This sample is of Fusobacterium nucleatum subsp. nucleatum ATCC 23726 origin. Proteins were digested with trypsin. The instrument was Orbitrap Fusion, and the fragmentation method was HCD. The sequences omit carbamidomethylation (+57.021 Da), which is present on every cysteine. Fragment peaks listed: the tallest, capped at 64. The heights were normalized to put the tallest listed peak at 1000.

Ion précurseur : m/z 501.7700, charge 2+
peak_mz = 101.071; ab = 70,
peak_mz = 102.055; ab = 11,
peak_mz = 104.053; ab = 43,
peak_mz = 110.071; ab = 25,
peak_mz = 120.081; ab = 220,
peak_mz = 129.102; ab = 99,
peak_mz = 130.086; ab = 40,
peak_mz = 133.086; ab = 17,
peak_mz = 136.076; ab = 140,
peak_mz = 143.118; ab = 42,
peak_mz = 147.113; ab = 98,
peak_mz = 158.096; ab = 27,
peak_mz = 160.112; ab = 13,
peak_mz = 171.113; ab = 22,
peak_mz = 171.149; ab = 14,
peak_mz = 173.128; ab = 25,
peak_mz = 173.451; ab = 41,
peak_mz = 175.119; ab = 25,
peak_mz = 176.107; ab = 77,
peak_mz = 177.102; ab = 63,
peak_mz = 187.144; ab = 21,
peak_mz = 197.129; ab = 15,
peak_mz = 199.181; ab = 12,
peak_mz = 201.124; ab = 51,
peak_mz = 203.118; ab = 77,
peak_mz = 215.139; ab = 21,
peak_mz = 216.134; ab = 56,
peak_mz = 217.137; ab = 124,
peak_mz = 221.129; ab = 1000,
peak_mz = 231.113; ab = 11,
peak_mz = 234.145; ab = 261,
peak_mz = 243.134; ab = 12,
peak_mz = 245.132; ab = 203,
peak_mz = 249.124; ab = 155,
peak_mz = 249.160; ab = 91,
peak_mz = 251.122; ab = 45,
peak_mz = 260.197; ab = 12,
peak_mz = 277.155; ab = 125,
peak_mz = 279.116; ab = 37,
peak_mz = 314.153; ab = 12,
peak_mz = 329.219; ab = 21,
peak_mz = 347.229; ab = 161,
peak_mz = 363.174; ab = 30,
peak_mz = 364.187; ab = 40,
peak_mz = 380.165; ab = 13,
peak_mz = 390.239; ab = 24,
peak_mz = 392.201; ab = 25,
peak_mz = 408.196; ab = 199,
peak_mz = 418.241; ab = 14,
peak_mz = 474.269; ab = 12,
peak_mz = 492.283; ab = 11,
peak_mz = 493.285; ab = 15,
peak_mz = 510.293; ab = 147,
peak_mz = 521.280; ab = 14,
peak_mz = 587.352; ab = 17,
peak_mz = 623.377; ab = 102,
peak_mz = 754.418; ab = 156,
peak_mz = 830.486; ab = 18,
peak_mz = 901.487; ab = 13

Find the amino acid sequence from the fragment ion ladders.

In neutral form, the 2+ precursor at m/z 501.7700 has a mass of 1001.525 Da.

y ions, from the C-terminus, starting at water plus a proton (19.018):
y1 147.113: +128.095 = K
y2 234.145: +87.032 = S
y3 347.229: +113.084 = L/I
y4 510.293: +163.064 = Y
y5 623.377: +113.084 = L/I
y6 754.418: +131.041 = M
y7 901.487: +147.069 = F
From the last y ion up to MH+: 101.05 = T

Start at 1.007 (a proton) and follow the b series from the N-terminus:
b2 249.124: +248.117 = a gap, perhaps F + T
b3 380.165: +131.041 = M

Sequence matched: TFMLYLSK (theoretical mass 1001.526 Da). These steps cannot tell L from I.

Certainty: 99%
Peak annotations: 147.11 is y1+ +K; 234.15 is y2+ +S; 347.23 is y3+ +L; 510.29 is y4+ +Y; 623.38 is y5+ +L; 754.42 is y6+ +M; 901.49 is y7+ +F; 249.12 is b2+ +TF; 380.17 is b3+ +M; 129.10 is y1-H2O+; 130.09 is y1-NH3+; 216.13 is y2-H2O+; 329.22 is y3-H2O+; 492.28 is y4-H2O+; 231.11 is b2-H2O+; 221.13 is a2+; 173.13 is int LS-CO; 201.12 is int LS; 217.14 is int ML-CO; 245.13 is int ML; 249.16 is int LY-CO; 251.12 is int FM-CO; 277.16 is int LY; 279.12 is int FM; 364.19 is int YLS; 390.24 is int LYL; 392.20 is int FML; 408.20 is int MLY; 521.28 is int MLYL; 104.05 is imm(M); 120.08 is imm(F); 136.08 is imm(Y)